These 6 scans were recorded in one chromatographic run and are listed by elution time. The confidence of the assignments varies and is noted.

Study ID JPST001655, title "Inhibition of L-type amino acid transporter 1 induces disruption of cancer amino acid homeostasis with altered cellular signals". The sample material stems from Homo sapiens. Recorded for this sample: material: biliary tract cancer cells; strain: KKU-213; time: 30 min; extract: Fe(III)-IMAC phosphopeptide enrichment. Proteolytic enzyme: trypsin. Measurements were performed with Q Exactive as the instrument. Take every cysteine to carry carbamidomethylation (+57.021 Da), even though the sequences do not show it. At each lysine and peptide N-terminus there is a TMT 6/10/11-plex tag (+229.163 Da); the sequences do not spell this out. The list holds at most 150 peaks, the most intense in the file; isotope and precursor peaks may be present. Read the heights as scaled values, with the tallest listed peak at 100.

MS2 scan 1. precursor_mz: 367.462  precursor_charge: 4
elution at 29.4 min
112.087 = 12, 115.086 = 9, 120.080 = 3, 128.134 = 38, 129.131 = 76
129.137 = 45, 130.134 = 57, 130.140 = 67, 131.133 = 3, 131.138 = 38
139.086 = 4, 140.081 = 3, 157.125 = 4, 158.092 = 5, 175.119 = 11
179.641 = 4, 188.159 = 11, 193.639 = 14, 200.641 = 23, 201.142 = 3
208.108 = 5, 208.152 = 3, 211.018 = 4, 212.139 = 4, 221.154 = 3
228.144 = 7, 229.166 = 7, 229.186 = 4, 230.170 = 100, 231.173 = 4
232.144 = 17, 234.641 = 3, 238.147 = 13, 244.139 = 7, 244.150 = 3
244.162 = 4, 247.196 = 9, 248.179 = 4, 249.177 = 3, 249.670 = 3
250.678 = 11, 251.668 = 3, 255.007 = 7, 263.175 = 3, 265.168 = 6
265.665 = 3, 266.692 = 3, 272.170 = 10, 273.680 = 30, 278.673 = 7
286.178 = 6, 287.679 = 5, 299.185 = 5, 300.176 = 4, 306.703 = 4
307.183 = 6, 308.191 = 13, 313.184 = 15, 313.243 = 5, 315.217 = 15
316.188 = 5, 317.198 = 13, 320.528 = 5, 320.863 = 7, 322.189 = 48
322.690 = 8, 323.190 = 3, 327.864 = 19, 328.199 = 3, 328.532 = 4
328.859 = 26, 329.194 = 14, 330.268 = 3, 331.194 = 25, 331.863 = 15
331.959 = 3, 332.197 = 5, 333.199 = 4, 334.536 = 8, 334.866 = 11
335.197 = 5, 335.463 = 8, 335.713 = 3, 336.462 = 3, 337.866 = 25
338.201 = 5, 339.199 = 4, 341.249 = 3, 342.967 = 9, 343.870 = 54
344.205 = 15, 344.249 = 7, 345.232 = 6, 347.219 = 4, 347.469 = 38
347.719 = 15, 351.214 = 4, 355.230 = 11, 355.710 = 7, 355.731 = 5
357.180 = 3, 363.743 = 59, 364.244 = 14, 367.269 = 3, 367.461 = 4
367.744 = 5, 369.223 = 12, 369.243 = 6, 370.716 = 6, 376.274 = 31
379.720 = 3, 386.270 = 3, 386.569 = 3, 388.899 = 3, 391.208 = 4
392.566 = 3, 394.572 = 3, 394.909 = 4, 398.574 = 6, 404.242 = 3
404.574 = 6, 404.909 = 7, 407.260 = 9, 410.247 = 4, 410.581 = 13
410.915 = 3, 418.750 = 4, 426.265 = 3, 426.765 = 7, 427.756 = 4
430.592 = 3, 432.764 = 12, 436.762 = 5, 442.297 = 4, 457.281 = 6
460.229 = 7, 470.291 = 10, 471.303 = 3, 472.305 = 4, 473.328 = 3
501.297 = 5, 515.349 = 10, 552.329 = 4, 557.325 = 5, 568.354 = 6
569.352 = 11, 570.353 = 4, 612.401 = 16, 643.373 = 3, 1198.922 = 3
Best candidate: RTSS[+79.9663]PPRK (60%) / RTS[+79.9663]SPPRK (40%)
Localization is not certain.
Assigned peaks for the leading candidate:
112.087,imm(R-NH3)
128.134,reporter
129.131,reporter
129.137,reporter
130.134,reporter
130.140,reporter
131.133,reporter
131.138,reporter
193.639,b1^2
230.170,whole tag
231.173,whole tag+i
244.162,b2^2
266.692,y2^2
278.673,b3-H2O^2
287.679,b3^2
306.703,y3-NH3^2
315.217,y3^2
322.189,b4-H3PO4^2
322.690,b4-H3PO4^2+i
323.190,b4-H3PO4^2+2i
342.967,parent-H3PO4^4
351.214,int. PPR
355.230,y4-NH3^2
355.731,y4-NH3^2+i
363.743,y4^2
364.244,y4^2+i
367.461,parent^4
370.716,b5-H3PO4^2
376.274,y1
386.270,b1
470.291,b2-NH3
515.349,y2-NH3
557.325,b3-NH3
612.401,y3-NH3
643.373,b4-H3PO4

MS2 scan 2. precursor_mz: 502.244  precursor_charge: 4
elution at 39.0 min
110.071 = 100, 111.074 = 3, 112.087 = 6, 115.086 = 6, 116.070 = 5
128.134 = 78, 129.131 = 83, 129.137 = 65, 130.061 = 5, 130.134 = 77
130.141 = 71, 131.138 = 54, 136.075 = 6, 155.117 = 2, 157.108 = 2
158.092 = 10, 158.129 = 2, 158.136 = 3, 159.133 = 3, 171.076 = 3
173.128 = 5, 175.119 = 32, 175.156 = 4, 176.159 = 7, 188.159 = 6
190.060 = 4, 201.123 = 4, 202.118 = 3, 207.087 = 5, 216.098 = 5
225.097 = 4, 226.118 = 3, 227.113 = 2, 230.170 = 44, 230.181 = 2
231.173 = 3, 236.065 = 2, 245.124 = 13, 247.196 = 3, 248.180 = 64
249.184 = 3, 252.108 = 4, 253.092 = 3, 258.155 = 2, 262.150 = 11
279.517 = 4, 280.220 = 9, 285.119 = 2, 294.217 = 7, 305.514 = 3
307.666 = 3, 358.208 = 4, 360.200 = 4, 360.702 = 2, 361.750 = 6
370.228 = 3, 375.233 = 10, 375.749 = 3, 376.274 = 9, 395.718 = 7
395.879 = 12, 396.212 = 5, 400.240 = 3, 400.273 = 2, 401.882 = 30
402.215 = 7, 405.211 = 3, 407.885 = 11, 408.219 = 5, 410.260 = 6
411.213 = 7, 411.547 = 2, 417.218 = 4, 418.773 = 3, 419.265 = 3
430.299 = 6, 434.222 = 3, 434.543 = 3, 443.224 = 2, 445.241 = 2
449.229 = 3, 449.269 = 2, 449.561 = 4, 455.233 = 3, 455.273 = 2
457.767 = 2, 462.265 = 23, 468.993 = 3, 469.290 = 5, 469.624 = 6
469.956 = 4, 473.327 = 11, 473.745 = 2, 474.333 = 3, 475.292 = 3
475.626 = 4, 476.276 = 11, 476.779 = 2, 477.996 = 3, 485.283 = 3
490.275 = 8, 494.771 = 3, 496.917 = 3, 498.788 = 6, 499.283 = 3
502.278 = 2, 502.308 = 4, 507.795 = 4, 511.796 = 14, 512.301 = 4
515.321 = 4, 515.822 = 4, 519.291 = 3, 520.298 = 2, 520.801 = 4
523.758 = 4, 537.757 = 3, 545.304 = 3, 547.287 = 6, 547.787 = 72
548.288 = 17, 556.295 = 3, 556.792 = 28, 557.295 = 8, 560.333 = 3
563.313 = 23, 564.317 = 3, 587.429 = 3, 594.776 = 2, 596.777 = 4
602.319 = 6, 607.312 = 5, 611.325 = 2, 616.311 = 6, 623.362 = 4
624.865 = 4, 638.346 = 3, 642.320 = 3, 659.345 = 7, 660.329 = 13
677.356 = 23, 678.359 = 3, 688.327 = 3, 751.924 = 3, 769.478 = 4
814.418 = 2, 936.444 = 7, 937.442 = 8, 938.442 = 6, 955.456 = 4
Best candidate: KYS[+79.9663]CDHNTSLSR (99%)
Assigned peaks:
110.071,imm(H)
111.074,imm(H)+i
112.087,imm(R-NH3)
128.134,reporter
129.131,reporter
129.137,reporter
130.134,reporter
130.141,reporter
131.138,reporter
136.075,imm(Y)
157.108,y1-H2O
158.092,y1-NH3
173.128,int. SL-CO
175.119,y1
201.123,int. SL
216.098,int. NT
225.097,int. DH-CO
230.170,whole tag
231.173,whole tag+i
245.124,y2-NH3
252.108,int. HN
253.092,int. DH
262.150,y2
294.217,b1^2
358.208,y3-NH3
375.233,y3
375.749,b2^2
410.260,b3-H3PO4^2
445.241,y4-NH3
462.265,y4
490.275,b4-H3PO4^2
545.304,y5-H2O
547.787,b5-H3PO4^2
548.288,b5-H3PO4^2+i
563.313,y5
564.317,y5+i
587.429,b1
596.777,b5^2
616.311,b6-H3PO4^2
659.345,y6-H2O
660.329,y6-NH3
677.356,y6
678.359,y6+i
814.418,y7

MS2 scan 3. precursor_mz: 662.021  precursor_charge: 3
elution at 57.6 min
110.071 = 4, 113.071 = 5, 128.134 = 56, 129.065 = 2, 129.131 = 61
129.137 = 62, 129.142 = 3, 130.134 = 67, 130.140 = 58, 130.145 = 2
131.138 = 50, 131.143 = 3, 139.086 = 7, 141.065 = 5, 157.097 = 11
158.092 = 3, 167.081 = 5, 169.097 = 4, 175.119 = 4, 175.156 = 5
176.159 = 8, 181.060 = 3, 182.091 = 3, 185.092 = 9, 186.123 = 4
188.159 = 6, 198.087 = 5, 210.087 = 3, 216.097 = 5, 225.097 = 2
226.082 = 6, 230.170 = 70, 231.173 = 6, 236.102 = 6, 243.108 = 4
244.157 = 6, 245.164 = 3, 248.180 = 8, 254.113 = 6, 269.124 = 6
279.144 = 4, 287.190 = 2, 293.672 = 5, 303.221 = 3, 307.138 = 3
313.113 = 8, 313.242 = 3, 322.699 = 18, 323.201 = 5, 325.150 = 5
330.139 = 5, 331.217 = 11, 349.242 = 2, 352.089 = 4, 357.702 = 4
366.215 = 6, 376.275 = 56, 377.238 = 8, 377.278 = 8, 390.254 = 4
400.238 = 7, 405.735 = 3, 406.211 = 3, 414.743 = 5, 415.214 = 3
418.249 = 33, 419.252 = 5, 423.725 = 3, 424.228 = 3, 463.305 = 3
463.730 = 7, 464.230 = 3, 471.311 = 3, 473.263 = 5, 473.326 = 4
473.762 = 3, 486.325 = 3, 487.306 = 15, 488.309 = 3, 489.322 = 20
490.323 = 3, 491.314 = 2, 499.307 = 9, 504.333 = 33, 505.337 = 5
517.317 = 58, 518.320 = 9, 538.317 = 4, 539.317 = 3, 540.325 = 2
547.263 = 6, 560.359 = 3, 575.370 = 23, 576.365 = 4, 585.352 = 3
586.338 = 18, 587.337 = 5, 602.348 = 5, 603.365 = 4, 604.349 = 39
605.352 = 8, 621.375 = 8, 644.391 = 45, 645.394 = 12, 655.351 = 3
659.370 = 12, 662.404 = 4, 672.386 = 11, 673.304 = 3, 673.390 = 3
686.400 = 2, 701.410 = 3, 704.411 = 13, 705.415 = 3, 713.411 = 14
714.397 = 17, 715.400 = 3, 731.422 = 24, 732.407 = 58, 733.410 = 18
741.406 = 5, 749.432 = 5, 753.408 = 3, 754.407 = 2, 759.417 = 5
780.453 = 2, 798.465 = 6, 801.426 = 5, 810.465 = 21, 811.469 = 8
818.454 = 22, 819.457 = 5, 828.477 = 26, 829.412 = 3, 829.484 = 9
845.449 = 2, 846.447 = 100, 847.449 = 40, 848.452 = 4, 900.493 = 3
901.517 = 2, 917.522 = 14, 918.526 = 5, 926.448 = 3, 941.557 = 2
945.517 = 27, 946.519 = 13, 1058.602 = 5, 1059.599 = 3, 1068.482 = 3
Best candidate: TSVSQNVIPSS[+79.9663]AQK (95%)
Assigned peaks:
128.134,reporter
129.131,reporter
129.137,reporter
129.142,reporter
130.134,reporter
130.140,reporter
130.145,reporter
131.138,reporter
131.143,reporter
157.097,int. PS-CO
167.081,int. PS-H2O
185.092,int. PS
198.087,int. SQ-H2O
216.097,int. SQ
230.170,whole tag
231.173,whole tag+i
243.108,int. QN
244.157,y2-NH3^2
303.221,a1
322.699,y4-H3PO4^2
323.201,y4-H3PO4^2+i
330.139,int. SQN
331.217,b1
352.089,int. PSS[+79.9663]
366.215,y5-H3PO4^2
376.275,y1
377.278,y1+i
390.254,a2
400.238,b2-H2O
414.743,y6-H3PO4^2
418.249,b2
419.252,b2+i
463.730,y6^2
464.230,y6^2+i
486.325,y2-H2O
487.306,y2-NH3
488.309,y2-NH3+i
489.322,a3
490.323,a3+i
499.307,b3-H2O
504.333,y2
505.337,y2+i
517.317,b3
518.320,b3+i
575.370,y3
586.338,b4-H2O
587.337,b4-H2O+i
604.349,b4
605.352,b4+i
644.391,y4-H3PO4
645.394,y4-H3PO4+i
704.411,a5
705.415,a5+i
714.397,b5-H2O
715.400,b5-H2O+i
731.422,y5-H3PO4
732.407,b5
733.410,b5+i
818.454,a6
819.457,a6+i
828.477,y6-H3PO4
829.484,y6-H3PO4+i
846.447,b6
847.449,b6+i
848.452,b6+2i
917.522,a7
918.526,a7+i
926.448,y6
941.557,y7-H3PO4
945.517,b7
946.519,b7+i
1058.602,b8
1059.599,b8+i

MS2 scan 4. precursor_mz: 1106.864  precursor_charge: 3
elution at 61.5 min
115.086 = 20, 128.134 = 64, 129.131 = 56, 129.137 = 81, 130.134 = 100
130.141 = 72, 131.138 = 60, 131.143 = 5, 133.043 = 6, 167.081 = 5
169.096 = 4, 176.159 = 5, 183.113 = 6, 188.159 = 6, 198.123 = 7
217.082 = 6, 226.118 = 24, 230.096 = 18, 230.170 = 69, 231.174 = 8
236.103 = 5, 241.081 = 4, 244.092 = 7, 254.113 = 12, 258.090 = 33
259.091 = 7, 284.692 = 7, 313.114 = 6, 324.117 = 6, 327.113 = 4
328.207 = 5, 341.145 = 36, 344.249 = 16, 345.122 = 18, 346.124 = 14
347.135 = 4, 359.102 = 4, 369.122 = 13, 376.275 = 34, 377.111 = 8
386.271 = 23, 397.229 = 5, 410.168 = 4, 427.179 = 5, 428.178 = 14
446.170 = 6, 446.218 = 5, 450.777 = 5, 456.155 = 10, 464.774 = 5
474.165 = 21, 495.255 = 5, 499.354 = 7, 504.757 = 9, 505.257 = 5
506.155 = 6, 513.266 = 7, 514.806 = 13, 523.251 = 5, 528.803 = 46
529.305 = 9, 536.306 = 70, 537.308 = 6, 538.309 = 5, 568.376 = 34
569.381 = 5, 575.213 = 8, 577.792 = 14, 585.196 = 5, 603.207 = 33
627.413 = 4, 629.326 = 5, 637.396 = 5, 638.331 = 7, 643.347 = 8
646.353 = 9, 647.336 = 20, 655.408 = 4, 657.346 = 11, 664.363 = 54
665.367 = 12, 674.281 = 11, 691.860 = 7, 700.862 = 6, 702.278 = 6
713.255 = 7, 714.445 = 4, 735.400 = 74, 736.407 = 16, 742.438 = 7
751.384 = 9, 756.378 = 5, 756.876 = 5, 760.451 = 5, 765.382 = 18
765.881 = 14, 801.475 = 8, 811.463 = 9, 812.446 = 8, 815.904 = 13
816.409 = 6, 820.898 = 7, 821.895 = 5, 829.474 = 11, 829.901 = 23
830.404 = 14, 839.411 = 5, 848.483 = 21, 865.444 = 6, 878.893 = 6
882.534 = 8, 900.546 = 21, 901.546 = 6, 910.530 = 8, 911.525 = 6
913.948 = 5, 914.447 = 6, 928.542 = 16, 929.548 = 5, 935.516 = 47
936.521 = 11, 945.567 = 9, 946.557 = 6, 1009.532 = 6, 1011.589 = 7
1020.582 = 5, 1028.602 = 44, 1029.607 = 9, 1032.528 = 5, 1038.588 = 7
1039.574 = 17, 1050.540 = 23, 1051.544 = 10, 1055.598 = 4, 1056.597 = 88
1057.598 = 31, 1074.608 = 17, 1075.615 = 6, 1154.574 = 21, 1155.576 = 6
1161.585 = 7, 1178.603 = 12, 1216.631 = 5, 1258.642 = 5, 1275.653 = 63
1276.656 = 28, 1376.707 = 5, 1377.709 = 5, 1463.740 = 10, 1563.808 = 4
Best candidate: RIS[+79.9663]SSSVQPCSEEVSTPQDSLAQCK (80%) / RISSSS[+79.9663]VQPCSEEVSTPQDSLAQCK (15%) / RISS[+79.9663]SSVQPCSEEVSTPQDSLAQCK (5%)
Localization is not certain.
Assigned peaks for the leading candidate:
128.134,reporter
129.131,reporter
129.137,reporter
130.134,reporter
130.141,reporter
131.138,reporter
131.143,reporter
133.043,imm(C(cam))
198.123,int. QP-CO
217.082,int. SE
226.118,int. QP
230.096,int. PC-CO
230.170,whole tag
231.174,whole tag+i
241.081,int. EE-H2O
244.092,int. QD
258.090,int. PC
259.091,int. EE
284.692,b3-H3PO4^2
327.113,int. PCS-H2O
328.207,b4-H3PO4^2
341.145,int. PQD
345.122,int. PCS
346.124,int. SEE
359.102,int. CSE-H2O
376.275,y1
377.111,int. CSE
386.271,b1
428.178,int. PQDS
464.774,b7-H3PO4^2
474.165,int. PCSE
499.354,b2
504.757,b7-H2O^2
505.257,b7-H2O^2+i
506.155,int. CSEE
528.803,b8-H3PO4^2
529.305,b8-H3PO4^2+i
536.306,y2
537.308,y2+i
568.376,b3-H3PO4
569.381,b3-H3PO4+i
577.792,b8^2
603.207,int. PCSEE
629.326,y9-H2O^2
638.331,y9^2
646.353,y3-H2O
647.336,y3-NH3
655.408,b4-H3PO4
657.346,b10-H3PO4^2
664.363,y3
665.367,y3+i
700.862,b11-H3PO4^2
702.278,int. PCSEEV
735.400,y4
736.407,y4+i
742.438,b5-H3PO4
765.382,b12-H3PO4^2
765.881,b12-H3PO4^2+i
829.474,b6-H3PO4
829.901,b13-H3PO4^2
830.404,b13-H3PO4^2+i
848.483,y5
878.893,b13^2
928.542,b7-H3PO4
929.548,b7-H3PO4+i
935.516,y6
936.521,y6+i
1032.528,y7-H2O
1050.540,y7
1051.544,y7+i
1056.597,b8-H3PO4
1057.598,b8-H3PO4+i
1154.574,b8
1155.576,b8+i
1161.585,y8-NH3
1178.603,y8
1275.653,y9
1276.656,y9+i
1376.707,y10
1377.709,y10+i
1463.740,y11

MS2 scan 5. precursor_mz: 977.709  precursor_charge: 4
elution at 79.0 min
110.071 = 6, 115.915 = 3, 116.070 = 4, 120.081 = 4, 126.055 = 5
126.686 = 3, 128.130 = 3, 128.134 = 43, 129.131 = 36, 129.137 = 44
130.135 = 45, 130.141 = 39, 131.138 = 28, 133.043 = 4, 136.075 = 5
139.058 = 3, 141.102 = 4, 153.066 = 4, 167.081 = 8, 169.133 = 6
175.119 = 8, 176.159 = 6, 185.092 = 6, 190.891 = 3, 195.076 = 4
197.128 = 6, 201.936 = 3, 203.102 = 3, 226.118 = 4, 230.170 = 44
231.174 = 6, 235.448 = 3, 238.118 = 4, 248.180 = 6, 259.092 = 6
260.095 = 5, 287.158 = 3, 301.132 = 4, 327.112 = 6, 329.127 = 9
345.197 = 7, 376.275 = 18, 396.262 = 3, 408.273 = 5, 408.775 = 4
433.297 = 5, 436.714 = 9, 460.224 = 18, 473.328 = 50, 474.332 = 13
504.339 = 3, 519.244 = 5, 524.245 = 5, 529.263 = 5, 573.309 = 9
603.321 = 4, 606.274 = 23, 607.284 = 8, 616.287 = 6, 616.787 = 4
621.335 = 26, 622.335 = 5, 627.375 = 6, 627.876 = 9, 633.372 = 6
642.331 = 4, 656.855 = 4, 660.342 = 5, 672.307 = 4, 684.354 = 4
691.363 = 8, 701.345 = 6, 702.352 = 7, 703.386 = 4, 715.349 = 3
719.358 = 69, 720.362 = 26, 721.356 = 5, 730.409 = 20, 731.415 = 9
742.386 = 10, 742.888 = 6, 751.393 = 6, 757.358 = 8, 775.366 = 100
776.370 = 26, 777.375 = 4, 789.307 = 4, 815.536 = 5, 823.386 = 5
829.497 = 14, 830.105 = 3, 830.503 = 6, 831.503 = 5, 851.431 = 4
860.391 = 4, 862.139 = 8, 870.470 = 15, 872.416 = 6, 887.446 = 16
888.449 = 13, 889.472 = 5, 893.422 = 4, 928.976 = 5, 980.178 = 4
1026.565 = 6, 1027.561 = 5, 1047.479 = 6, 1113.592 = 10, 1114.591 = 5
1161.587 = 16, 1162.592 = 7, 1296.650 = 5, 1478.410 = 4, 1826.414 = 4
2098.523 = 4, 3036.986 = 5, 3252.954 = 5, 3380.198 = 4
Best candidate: DDLSDPPVASSCISEKS[+79.9663]PRS[+79.9663]PQLSDFGLER (35%) / DDLSDPPVAS[+79.9663]SCISEKS[+79.9663]PRSPQLSDFGLER (10%) / DDLSDPPVASS[+79.9663]CISEKS[+79.9663]PRSPQLSDFGLER (10%) / DDLSDPPVAS[+79.9663]SCISEKSPRS[+79.9663]PQLSDFGLER (10%) / none of these (35%)
Localization is not certain.
Assigned peaks for the leading candidate:
120.081,imm(F)
128.130,reporter
128.134,reporter
129.131,reporter
129.137,reporter
130.135,reporter
130.141,reporter
131.138,reporter
133.043,imm(C(cam))
175.119,y1
230.170,whole tag
231.174,whole tag+i
345.197,b1
460.224,b2
573.309,b3
603.321,y5-H2O
621.335,y5
622.335,y5+i
642.331,b4-H2O
660.342,b4
742.386,y13-H3PO4^2
742.888,y13-H3PO4^2+i
757.358,b5-H2O
775.366,b5
776.370,b5+i
777.375,b5+2i
823.386,y7
872.416,b6
1161.587,y10
1162.592,y10+i

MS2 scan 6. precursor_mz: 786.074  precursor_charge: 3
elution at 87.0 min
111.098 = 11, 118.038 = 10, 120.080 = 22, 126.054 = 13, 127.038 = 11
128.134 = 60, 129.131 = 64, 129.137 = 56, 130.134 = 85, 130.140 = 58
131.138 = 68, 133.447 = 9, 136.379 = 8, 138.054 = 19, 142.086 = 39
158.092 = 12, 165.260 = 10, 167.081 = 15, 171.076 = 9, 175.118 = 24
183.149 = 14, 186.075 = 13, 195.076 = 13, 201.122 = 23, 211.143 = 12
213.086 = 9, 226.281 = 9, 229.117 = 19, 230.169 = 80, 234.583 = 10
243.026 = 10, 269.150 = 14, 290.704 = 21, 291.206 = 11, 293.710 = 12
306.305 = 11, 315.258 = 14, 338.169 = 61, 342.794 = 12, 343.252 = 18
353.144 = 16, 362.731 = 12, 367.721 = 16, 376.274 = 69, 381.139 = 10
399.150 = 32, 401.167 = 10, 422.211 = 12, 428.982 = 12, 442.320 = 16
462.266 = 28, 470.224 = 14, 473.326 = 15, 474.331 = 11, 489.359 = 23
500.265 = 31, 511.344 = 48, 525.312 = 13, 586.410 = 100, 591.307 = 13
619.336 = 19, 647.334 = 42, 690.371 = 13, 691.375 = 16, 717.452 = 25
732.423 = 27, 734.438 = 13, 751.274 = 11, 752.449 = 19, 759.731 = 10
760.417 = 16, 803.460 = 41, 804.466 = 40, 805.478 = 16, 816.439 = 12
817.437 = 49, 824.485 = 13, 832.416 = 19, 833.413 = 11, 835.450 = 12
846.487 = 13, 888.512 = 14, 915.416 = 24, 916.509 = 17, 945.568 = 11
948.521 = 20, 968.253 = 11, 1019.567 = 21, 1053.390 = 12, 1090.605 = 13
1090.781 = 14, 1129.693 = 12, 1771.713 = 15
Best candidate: SNS[+79.9663]FIGVPNGEVEMPLK (90%) / S[+79.9663]NSFIGVPNGEVEMPLK (10%)
Localization is not certain.
Assigned peaks for the leading candidate:
120.080,imm(F)
128.134,reporter
129.131,reporter
129.137,reporter
130.134,reporter
130.140,reporter
131.138,reporter
230.169,whole tag
293.710,y3^2
376.274,y1
489.359,y2
500.265,b3-H3PO4
586.410,y3
647.334,b4-H3PO4
717.452,y4
760.417,b5-H3PO4
817.437,b6-H3PO4
846.487,y5
915.416,b6
916.509,b7-H3PO4
945.568,y6